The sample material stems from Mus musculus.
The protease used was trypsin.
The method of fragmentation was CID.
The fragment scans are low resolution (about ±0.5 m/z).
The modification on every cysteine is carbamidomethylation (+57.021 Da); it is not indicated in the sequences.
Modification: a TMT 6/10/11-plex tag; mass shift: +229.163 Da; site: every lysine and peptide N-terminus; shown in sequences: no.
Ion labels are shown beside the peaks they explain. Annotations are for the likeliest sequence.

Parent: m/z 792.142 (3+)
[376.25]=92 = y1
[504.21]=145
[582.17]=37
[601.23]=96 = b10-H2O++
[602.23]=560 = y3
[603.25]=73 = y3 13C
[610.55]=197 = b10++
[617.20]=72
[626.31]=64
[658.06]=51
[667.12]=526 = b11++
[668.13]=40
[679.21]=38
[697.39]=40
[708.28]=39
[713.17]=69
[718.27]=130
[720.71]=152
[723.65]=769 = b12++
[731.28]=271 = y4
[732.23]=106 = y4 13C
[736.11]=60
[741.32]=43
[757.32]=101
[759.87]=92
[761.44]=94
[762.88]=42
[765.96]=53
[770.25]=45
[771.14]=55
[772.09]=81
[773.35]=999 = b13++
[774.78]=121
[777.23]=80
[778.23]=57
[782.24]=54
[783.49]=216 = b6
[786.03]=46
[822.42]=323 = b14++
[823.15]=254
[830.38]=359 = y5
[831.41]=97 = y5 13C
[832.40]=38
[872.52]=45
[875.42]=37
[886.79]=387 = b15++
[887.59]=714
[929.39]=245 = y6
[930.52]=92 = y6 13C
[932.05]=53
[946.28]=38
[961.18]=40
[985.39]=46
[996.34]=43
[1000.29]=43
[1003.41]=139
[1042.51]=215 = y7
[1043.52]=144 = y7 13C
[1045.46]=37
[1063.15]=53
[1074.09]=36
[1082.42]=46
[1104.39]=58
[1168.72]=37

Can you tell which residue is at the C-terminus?
Lysine, symbol K.

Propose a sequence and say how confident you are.
TAPVNALVSHLLVVEPEK (0.99)

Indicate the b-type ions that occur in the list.
b6, b10, b11, b12, b13, b14 and b15.

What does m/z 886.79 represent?
The ion at m/z 886.79 is b15++, corresponding to the first 15 residues (TAPVNALVSHLLVVE), charge 2+.

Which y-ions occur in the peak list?
y1, y3, y4, y5, y6 and y7.

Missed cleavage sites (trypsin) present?
None were missed.